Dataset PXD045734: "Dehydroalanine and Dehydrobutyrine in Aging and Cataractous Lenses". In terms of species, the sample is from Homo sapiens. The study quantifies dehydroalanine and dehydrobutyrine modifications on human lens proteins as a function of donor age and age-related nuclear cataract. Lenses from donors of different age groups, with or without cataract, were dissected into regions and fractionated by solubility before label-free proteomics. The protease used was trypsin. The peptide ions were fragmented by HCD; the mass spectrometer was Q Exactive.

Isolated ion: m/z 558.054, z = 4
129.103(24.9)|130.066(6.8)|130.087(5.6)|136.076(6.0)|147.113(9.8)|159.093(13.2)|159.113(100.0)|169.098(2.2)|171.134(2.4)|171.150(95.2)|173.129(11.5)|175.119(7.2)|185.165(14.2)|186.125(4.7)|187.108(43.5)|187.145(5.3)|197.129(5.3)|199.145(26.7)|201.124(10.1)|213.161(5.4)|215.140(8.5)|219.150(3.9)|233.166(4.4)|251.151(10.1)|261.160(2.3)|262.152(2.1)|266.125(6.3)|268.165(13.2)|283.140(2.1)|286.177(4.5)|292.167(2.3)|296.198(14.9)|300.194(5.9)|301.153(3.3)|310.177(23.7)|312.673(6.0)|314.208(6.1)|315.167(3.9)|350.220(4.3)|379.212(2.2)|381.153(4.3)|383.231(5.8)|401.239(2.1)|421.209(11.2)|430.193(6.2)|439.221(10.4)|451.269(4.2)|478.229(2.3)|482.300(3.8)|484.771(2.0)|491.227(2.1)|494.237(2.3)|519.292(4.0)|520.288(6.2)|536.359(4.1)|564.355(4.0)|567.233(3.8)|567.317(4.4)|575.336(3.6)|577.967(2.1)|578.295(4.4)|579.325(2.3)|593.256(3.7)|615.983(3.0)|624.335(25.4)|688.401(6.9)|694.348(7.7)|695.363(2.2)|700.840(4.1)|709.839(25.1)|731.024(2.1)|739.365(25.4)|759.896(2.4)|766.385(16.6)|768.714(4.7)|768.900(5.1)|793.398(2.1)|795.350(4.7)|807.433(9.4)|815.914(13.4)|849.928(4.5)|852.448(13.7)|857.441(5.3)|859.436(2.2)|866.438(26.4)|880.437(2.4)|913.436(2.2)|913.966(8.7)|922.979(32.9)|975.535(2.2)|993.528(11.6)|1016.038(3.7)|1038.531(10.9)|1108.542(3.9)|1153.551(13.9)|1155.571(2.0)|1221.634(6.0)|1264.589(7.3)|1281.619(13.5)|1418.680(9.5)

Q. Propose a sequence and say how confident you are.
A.
#1 VVSVLTVLHQDWLN[Deamidated]GKEYK: almost certain

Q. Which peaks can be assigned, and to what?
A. 129.103 is y1-H2O | 130.087 is y1-NH3 | 136.076 is immonium Y | 147.113 is y1 | 159.093 is immonium W | 159.113 is int(VS-CO) | 169.098 is int(VS-H2O) | 171.150 is a2 | 173.129 is int(TV-CO) | 185.165 is int(VL-CO) | 186.125 is int(GK) | 187.108 is int(VS) | 187.145 is int(LT-CO) | 197.129 is int(LT-H2O) | 199.145 is b2 | 201.124 is int(TV) | 213.161 is int(VL) | 215.140 is int(LT) | 251.151 is int(LH) | 266.125 is int(HQ) | 268.165 is b3-H2O | 286.177 is b3 | 292.167 is y2-H2O | 296.198 is int(VLT-H2O) | 300.194 is int(SVL) | 301.153 is int(N[Deamidated]GK) | 310.177 is y2 | 312.673 is y5^2+ | 314.208 is int(VLT) | 315.167 is int(GKE) | 350.220 is int(VLH) | 379.212 is int(LHQ) | 381.153 is int(HQD) | 401.239 is int(SVLT) | 421.209 is y3-H2O | 430.193 is int(N[Deamidated]GKE) | 439.221 is y3 | 451.269 is int(TVLH) | 478.229 is int(GKEY) | 494.237 is int(LHQD) | 567.233 is int(HQDW) | 567.317 is y4 | 577.967 is y14^3+ | 624.335 is y5 | 700.840 is y11-H2O^2+ | 709.839 is y11^2+ | 739.365 is y6 | 766.385 is y12^2+ | 815.914 is y13^2+ | 852.448 is y7 | 857.441 is y14-H2O^2+ | 866.438 is y14^2+ | 913.966 is y15-H2O^2+ | 922.979 is y15^2+ | 1016.038 is y17^2+ | 1038.531 is y8 | 1153.551 is y9 | 1264.589 is y10-NH3 | 1281.619 is y10 | 1418.680 is y11

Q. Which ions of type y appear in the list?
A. y1, y2, y3, y4, y5, y6, y7, y8, y9, y10, y11, y12, y13, y14, y15 and y17.

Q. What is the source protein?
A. Immunoglobulin gamma-1 heavy chain (P0DOX5), residues 304 to 322; the same sequence is also encoded elsewhere (other genes: 3).

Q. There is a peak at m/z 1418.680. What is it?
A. That peak, m/z 1418.680, is y11: the last 11 residues (HQDWLNGKEYK), charge 1+.

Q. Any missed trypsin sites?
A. The missed-cleavage count is 1, with no cut after K16.